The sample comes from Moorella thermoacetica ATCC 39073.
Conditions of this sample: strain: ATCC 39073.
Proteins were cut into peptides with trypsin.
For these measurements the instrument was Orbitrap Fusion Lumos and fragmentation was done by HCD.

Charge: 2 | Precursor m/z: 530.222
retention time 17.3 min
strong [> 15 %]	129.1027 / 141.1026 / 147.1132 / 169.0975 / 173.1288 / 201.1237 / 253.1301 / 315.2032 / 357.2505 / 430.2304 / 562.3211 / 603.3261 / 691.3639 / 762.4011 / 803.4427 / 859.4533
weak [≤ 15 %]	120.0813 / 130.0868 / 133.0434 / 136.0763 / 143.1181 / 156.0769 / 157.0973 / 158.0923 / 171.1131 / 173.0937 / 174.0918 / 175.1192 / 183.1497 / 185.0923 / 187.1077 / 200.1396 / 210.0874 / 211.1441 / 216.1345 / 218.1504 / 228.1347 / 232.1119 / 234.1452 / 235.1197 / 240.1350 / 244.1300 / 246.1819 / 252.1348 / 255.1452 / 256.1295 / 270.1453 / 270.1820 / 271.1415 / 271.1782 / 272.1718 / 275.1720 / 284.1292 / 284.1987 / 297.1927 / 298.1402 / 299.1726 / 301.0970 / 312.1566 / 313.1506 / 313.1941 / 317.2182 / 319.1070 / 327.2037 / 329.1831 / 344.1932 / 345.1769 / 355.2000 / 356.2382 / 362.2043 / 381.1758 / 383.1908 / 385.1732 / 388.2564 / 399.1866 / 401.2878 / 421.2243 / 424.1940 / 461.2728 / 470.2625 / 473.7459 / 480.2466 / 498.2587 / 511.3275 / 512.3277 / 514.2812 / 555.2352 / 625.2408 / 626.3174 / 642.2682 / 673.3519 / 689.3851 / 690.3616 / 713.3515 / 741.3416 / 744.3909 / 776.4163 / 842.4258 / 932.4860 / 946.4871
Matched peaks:
  253.1301 y2
  642.2682 y6
  301.0970 b3-H2O
  133.0434 C(cam) immonium
  235.1197 y2-H2O
  156.0769 y1
  741.3416 y7
  424.1940 y4
  555.2352 y5
  319.1070 b3
  625.2408 y6-NH3
Candidate sequences:
  GTC(cam)VSMGNPH - 90%
Modifications: carbamidomethylation on C3
Elemental formula: C41H66N14O15S2
Backbone bonds with an ion: 6 of 9
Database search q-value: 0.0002
Stretches of unproven order: G1-C3, G7-N8